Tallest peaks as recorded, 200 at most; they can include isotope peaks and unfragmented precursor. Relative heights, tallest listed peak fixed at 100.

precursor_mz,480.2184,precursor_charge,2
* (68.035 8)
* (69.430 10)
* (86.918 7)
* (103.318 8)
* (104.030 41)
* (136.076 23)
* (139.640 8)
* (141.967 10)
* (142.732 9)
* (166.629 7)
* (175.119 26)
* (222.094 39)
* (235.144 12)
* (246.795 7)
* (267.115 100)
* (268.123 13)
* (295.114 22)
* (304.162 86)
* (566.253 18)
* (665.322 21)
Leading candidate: MYVFDER
Confidence in the match: 99%
Chemical formula: C43H62N10O13S | Theoretical neutral mass: 958.4219 Da | Mass error: +0.4 ppm | Intensity explained: 62% | Bonds covered: 4 of 6 | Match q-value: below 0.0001 | Protein: tRNA uridine(34) hydroxylase (trhO, Q04MY5) | Location: 230-236 | Protein's organism: Streptococcus pneumoniae | Neutral mass: 958.422 Da | Stretches of unproven order: M1-Y2, F4-D5
Ions assigned:
  136.076 immonium Y
  175.119 y1
  267.115 a2
  295.114 b2
  304.162 y2
  566.253 y4
  665.322 y5

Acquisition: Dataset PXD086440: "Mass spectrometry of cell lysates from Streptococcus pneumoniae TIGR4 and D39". Organisms in this study: Streptococcus pneumoniae TIGR4 and Streptococcus pneumoniae D39. Sample details: strain: D39; genotype: wild type; material: cell lysate; extract: size-exclusion fractions 4-5, >10 kDa, SDS-PAGE band. Cleaved with trypsin. These spectra were measured on Q Exactive HF.